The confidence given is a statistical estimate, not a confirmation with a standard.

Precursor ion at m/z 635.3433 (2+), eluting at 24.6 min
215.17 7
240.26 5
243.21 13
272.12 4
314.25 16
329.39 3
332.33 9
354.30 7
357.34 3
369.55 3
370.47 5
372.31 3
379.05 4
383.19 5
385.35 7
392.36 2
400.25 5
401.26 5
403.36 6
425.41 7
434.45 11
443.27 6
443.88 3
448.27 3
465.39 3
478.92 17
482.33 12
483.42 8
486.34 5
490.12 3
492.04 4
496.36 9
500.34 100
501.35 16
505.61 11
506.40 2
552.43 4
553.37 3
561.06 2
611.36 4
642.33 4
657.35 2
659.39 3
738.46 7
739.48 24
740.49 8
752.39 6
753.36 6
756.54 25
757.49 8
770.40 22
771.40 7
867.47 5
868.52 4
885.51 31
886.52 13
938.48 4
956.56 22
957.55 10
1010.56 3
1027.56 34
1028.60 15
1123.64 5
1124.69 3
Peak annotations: 332.33 is y2 +K(cam)K; 403.36 is y3 +A; 500.34 is y4 +P; 756.54 is y6 +QQ; 885.51 is y7 +E; 443.27 is y7^2; 956.56 is y8 +A; 478.92 is y8^2; 1027.56 is y9 +A; 243.21 is b2 +IE; 314.25 is b3 +A; 642.33 is b6 +AEQ; 770.40 is b7 +Q; 938.48 is b9 +PA; 1123.64 is b10 +K(cam); 482.33 is y4-H2O; 611.36 is y5-NH3; 738.46 is y6-H2O; 739.48 is y6-NH3; 434.45 is y7-H2O^2; 1010.56 is y9-NH3; 496.36 is b5-H2O; 752.39 is b7-H2O; 753.36 is b7-NH3; 215.17 is a2; 357.34 is a4; 486.34 is a5; 501.35 is y4 isotope; 740.49 is y6-NH3 isotope; 757.49 is y6 isotope; 771.40 is b7 isotope; 886.52 is y7 isotope; 957.55 is y8 isotope; 1028.60 is y9 isotope; 1124.69 is b10 isotope
Proposed peptides: {"IEAAEQQPAK(cam)K": 0.90}
Modifications: carbamidomethylation on K10 | Formula: C54H92N16O19 | Theoretical neutral mass: 1268.6725 Da | Explained intensity: 80% | From protein: ATP synthase epsilon chain (atpC, Q6MGM8) | Location: 130-140 | Precursor neutral mass: 1268.672 Da | Order not shown by the fragments: I1-E2

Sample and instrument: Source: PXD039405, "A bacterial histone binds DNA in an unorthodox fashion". Sample details: organism: Bdellovibrio bacteriovorus; material: cells; extract: sucrose gradient top fraction (soluble cytosolic proteins); method: LTQ Orbitrap Velos, CID, 120 min stepped gradient. Peptides were generated by digestion with trypsin. MS/MS fragmentation: CID. MS2 resolution: low (0.5 m/z tolerance).